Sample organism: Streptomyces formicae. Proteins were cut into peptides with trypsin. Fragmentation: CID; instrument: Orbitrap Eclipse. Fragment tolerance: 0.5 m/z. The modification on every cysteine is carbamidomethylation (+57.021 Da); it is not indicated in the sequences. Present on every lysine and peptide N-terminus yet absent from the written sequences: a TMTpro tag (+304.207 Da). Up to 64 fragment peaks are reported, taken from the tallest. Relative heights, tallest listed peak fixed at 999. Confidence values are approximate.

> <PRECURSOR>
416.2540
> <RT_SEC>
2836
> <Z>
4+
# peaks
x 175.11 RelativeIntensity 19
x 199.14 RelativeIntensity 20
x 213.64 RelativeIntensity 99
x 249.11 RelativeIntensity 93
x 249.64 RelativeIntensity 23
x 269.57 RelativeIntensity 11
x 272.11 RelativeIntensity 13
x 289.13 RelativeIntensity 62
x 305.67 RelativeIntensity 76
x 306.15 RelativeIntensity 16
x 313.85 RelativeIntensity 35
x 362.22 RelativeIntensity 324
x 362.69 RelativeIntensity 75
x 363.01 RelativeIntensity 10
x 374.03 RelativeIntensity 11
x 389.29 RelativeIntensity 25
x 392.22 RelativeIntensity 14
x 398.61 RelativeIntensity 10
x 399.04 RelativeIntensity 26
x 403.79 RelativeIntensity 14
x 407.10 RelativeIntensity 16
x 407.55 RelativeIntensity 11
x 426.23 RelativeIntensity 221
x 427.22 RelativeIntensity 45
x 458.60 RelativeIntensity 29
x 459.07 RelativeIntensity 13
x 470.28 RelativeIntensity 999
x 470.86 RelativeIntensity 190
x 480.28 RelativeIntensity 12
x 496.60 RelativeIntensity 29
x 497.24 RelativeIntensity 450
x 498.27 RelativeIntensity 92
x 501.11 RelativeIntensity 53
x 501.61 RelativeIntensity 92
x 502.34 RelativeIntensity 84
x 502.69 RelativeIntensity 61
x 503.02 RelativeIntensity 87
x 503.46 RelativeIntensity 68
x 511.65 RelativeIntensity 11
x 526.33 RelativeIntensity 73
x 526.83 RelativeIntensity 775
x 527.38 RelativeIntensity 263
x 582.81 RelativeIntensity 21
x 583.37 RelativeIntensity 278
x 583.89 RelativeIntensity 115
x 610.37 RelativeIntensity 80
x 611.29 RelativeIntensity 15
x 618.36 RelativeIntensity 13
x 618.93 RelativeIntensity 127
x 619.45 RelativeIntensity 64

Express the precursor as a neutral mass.
1660.987 Da = 4 × (m/z − 1.00728).

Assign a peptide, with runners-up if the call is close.
SKDLLAHNR (prob. 99%)

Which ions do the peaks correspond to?
y3^2+ 213.64
y4^2+ 249.11
y2 289.13
y5^2+ 305.67
y6^2+ 362.22
y3 426.23
y3 13C 427.22
b3^2+ 470.28
y4 497.24
y4 13C 498.27
b4^2+ 526.83
b5^2+ 583.37
y5 610.37
y5 13C 611.29
b6^2+ 618.93